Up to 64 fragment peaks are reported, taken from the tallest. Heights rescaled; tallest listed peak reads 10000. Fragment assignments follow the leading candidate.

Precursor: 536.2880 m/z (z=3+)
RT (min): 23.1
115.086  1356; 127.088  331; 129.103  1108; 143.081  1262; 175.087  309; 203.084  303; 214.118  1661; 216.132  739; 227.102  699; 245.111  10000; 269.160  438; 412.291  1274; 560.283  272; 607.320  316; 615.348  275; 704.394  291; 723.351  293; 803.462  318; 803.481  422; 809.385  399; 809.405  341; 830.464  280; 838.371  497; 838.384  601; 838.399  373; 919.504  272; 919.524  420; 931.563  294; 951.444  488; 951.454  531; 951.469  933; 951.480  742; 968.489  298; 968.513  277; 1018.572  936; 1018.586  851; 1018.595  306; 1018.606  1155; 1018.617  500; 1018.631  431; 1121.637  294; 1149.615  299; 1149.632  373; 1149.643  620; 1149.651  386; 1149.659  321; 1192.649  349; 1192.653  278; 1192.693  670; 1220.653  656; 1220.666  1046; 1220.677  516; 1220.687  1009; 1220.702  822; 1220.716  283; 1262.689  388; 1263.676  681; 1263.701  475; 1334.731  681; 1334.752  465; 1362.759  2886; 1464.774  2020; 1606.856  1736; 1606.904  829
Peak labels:
m/z 129.103: b2^2+
m/z 216.132: b4^2+
m/z 227.102: y2-H2O
m/z 245.111: y2
m/z 803.481: b7
m/z 1263.676: b11
m/z 1334.752: a12
m/z 1362.759: b12
m/z 1606.856: precursor
Rank 1: KKSSPFKDLMTVPE
Probability: 90%
Modifications: none
Mass error: -0.9 ppm
Intensity explained: 37%
Cleavages seen: 5 of 13
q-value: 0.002
Species: Homo sapiens
Neutral mass: 1605.842 Da
Residues whose order the peaks leave open: P5-K7, D8-T11, P13-E14

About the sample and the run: Source organism: Homo sapiens. Recorded for this sample: run type: fraction series; strain: IHW09100; material: HLA-homozygous B lymphoblastoid cells; medium: RPMI with 15% fetal bovine serum and sodium pyruvate; extract: HLA-DQ-bound peptides (SPVL3 antibody affinity eluate); fraction: RP-HPLC fraction 21. Digestion enzyme: none used. Tandem mass spectra were obtained on TripleTOF 5600.